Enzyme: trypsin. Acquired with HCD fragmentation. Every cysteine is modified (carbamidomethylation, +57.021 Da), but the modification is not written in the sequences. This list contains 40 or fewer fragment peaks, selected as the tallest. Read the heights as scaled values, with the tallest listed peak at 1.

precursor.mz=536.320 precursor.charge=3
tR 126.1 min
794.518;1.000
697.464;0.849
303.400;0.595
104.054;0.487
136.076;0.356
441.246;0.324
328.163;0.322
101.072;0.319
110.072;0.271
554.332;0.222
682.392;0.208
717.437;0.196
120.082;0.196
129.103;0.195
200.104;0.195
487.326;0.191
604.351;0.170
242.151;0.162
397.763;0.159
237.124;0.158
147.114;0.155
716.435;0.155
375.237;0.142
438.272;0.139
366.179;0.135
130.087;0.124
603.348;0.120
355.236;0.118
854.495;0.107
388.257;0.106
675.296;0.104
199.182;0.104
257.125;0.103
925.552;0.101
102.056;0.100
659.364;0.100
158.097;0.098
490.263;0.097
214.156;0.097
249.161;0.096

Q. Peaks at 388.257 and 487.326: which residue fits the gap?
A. The difference is 99.069, which corresponds to valine (V), residue mass 99.068.

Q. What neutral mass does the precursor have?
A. In daltons, 1605.938, from (m/z − 1.00728) × 3.

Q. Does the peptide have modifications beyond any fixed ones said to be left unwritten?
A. No, there is none to report.

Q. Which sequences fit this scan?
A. AQQILQMPPIVQIK
Posterior probability: 99%

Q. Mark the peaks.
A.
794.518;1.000 y7
697.464;0.849 y6
303.400;0.595 ?
104.054;0.487 imm(M)
136.076;0.356 ?
441.246;0.324 b4
328.163;0.322 b3
101.072;0.319 imm(Q)
110.072;0.271 ?
554.332;0.222 b5
682.392;0.208 b6
717.437;0.196 ?
120.082;0.196 ?
129.103;0.195 y1-H2O
200.104;0.195 b2
487.326;0.191 y4
604.351;0.170 ?
242.151;0.162 internal QI
397.763;0.159 y7²⁺
237.124;0.158 ?
147.114;0.155 y1
716.435;0.155 ?
375.237;0.142 ?
438.272;0.139 internal PIVQ
366.179;0.135 ?
130.087;0.124 y1-NH3
603.348;0.120 ?
355.236;0.118 internal QIL
854.495;0.107 ?
388.257;0.106 y3
675.296;0.104 ?
199.182;0.104 ?
257.125;0.103 internal QQ
925.552;0.101 y8
102.056;0.100 ?
659.364;0.100 ?
158.097;0.098 ?
490.263;0.097 ?
214.156;0.097 internal QI-CO
249.161;0.096 ?
Looks chimeric with: GSTYLDLHILDISR [z=3] - y3 375.237, y4 490.263, y5 603.348, y6 716.435